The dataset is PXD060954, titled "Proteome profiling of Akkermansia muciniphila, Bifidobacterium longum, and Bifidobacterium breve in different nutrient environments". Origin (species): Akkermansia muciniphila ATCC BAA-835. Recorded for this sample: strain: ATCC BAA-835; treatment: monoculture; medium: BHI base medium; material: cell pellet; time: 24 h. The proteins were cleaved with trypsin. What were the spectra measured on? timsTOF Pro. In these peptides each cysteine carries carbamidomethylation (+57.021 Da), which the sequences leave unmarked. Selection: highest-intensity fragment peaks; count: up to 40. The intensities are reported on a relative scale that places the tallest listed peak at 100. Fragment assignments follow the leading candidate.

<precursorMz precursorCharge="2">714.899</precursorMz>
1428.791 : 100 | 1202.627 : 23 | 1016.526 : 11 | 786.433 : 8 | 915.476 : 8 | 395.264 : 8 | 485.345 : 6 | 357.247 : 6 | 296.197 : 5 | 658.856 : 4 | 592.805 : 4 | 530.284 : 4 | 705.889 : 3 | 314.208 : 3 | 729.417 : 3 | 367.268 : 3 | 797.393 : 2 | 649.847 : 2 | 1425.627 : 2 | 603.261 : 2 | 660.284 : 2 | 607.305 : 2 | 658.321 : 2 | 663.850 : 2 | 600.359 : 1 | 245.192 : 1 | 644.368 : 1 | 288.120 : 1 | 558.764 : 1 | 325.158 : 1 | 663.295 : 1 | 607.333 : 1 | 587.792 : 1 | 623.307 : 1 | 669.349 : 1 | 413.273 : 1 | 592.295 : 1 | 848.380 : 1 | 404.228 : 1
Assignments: 357.247 is y3 +PLK, 485.345 is y4 +K, 729.417 is y6 +ED, 786.433 is y7 +G, 915.476 is y8 +E, 1016.526 is y9 +T, 1202.627 is y11 +SV, 314.208 is b3 +LLS, 413.273 is b4 +V, 592.805 is y11-H2O^2, 649.847 is y12-NH3^2, 296.197 is b3-H2O, 395.264 is b4-H2O, 705.889 is precursor-H2O^2, 1428.791 is precursor, 288.120 is internal TEG
Suggested sequence: LLSVTEGEDKPLK
Estimated confidence: 99%
Modifications: none | Molecular formula: C63H109N15O22 | Calculated mass: 1427.7872 Da | Matched intensity: 83% | Neutral mass: 1427.783 Da | Specificity: one end was not made by the enzyme | Order not shown by the fragments: E8-D9, P11-K13